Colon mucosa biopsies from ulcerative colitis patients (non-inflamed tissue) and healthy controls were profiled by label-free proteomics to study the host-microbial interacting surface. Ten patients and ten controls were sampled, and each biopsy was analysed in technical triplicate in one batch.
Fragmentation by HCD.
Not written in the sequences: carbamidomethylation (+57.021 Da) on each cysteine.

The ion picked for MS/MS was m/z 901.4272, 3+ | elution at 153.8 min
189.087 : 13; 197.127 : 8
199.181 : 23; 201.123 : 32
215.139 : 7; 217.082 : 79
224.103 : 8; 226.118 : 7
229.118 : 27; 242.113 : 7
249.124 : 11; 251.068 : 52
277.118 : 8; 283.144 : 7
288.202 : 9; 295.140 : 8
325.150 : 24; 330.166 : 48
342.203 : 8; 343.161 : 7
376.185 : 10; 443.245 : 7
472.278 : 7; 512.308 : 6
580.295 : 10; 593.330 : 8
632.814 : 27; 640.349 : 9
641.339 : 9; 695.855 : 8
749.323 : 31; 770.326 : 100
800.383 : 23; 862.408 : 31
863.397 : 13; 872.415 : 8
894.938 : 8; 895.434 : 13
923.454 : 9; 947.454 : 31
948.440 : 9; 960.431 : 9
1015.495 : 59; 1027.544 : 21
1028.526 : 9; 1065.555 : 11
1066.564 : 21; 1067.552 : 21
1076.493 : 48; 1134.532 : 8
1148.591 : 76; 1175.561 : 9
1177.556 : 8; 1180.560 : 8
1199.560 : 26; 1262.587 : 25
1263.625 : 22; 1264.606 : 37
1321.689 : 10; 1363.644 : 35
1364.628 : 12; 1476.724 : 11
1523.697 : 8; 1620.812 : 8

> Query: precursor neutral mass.
Computed: 2701.260 Da. Method: (m/z − 1.00728) × 3.

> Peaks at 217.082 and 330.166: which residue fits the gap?
The gap equals 113.084 and corresponds to leucine or isoleucine (L/I), which has a residue mass of 113.084.

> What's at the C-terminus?
Arginine, R.

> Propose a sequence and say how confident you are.
SELLDDPSGPAGSLTSVEFCGGTHLR - high

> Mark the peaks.
189.087 a2; 217.082 b2; 224.103 int PSG-H2O; 226.118 int GPA; 242.113 int PSG; 288.202 y2; 330.166 b3; 342.203 int LLD; 376.185 int VEF; 443.245 b4; 640.349 y6; 800.383 y7; 872.415 y25+++; 894.938 y17++; 895.434 parent-H2O+++; 923.454 y18++; 947.454 y8; 1015.495 y20++; 1076.493 y9; 1175.561 y10; 1262.587 y11; 1264.606 b25++; 1363.644 y12; 1476.724 y13